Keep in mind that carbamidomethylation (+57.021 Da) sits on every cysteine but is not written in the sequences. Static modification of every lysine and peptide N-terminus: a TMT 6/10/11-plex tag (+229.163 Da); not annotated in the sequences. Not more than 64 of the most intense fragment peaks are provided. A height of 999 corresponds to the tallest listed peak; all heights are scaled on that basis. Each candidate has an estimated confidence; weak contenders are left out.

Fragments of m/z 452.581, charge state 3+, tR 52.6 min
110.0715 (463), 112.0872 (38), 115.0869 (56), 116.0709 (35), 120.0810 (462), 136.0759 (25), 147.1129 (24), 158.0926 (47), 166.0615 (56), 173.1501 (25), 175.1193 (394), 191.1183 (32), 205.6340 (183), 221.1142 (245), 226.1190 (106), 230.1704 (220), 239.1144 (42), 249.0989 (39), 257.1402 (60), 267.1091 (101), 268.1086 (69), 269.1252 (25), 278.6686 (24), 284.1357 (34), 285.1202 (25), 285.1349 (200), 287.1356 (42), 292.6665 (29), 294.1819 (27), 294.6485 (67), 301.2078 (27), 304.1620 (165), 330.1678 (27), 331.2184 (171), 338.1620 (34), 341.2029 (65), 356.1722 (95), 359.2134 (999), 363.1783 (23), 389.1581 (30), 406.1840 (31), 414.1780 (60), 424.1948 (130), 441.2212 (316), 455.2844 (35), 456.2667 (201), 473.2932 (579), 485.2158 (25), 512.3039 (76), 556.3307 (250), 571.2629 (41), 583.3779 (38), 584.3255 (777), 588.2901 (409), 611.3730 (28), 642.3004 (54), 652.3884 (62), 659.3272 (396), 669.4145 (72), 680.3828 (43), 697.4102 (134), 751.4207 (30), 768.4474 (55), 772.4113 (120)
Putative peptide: EPQLAFHER, 99%
PTMs: only the fixed ones | Explained intensity: 81% | Cleavages seen: 8 of 8 | Species: Drosophila melanogaster | Precursor neutral mass: 1354.721 Da | Order not shown by the fragments: none
Fragment annotation:
110.0715 463 H immonium
112.0872 38 R-NH3 immonium
115.0869 56 ?
116.0709 35 ?
120.0810 462 F immonium
136.0759 25 ?
147.1129 24 ?
158.0926 47 y1-NH3
166.0615 56 ?
173.1501 25 ?
175.1193 394 y1
191.1183 32 ?
205.6340 183 ?
221.1142 245 y3²⁺
226.1190 106 int PQ
230.1704 220 cleaved tag
239.1144 42 int HE-CO
249.0989 39 int HE-H2O
257.1402 60 int FH-CO
267.1091 101 int HE
268.1086 69 ?
269.1252 25 ?
278.6686 24 ?
284.1357 34 ?
285.1202 25 ?
285.1349 200 int FH
287.1356 42 y2-NH3
292.6665 29 ?
294.1819 27 ?
294.6485 67 y4²⁺
301.2078 27 ?
304.1620 165 y2
330.1678 27 y5²⁺
331.2184 171 a1
338.1620 34 ?
341.2029 65 ?
356.1722 95 int AFH
359.2134 999 b1
363.1783 23 ?
389.1581 30 ?
406.1840 31 ?
414.1780 60 int FHE
424.1948 130 y3-NH3
441.2212 316 y3
455.2844 35 ?
456.2667 201 b2
473.2932 579 ?
485.2158 25 int AFHE
512.3039 76 ?
556.3307 250 a3
571.2629 41 y4-NH3
583.3779 38 ?
584.3255 777 b3
588.2901 409 y4
611.3730 28 ?
642.3004 54 y5-NH3
652.3884 62 ?
659.3272 396 y5
669.4145 72 a4
680.3828 43 b4-NH3
697.4102 134 b4
751.4207 30 b5-NH3
768.4474 55 b5
772.4113 120 y6

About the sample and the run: Biological source: Drosophila melanogaster. EdU pulse (about 10 min) or thymidine chase (30 min), formaldehyde fixation, click biotinylation, streptavidin capture; trypsin digestion, TMT10plex labelling, MudPIT LC-MS/MS on Exploris 480 (embryos) or Q Exactive HF (S2 cells), Proteome Discoverer search results. Conditions of this sample: extract: iPOND streptavidin pull-down of EdU-labelled nascent chromatin; multiplexed conditions: EdU pulse and thymidine chase replicates. Digest: trypsin. Spectra were acquired by HCD fragmentation.